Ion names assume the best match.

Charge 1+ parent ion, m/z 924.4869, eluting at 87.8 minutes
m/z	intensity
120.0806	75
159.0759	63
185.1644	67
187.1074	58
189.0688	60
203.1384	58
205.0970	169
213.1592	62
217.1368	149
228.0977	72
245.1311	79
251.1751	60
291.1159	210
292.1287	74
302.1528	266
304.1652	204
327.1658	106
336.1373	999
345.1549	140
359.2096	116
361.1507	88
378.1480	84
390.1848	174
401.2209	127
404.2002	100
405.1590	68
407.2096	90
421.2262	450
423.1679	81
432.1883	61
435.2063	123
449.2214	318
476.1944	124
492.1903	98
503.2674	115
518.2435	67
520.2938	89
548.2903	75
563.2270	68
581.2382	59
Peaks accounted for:
m/z 120.0806: immonium F
m/z 203.1384: y2
m/z 205.0970: b2
m/z 302.1528: int GMI
m/z 336.1373: b3
m/z 401.2209: int GMIV
m/z 421.2262: a4
m/z 449.2214: b4
m/z 520.2938: a5
m/z 548.2903: b5
Candidate: FGMIVSSAL
Confidence: 99%
PTMs: none
Elemental formula: C42H69N9O12S
Theoretical neutral mass: 923.4786 Da
Bond coverage: 5 of 8

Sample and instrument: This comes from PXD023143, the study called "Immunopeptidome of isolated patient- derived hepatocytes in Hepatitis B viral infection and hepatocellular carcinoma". Sampled organism(s): Homo sapiens. Conditions of this sample: extract: HLA-I bound peptides (immunoprecipitation). The spectra come from peptides that were not subjected to protease digestion. Mass spectrometer Orbitrap Fusion Lumos, fragmentation HCD.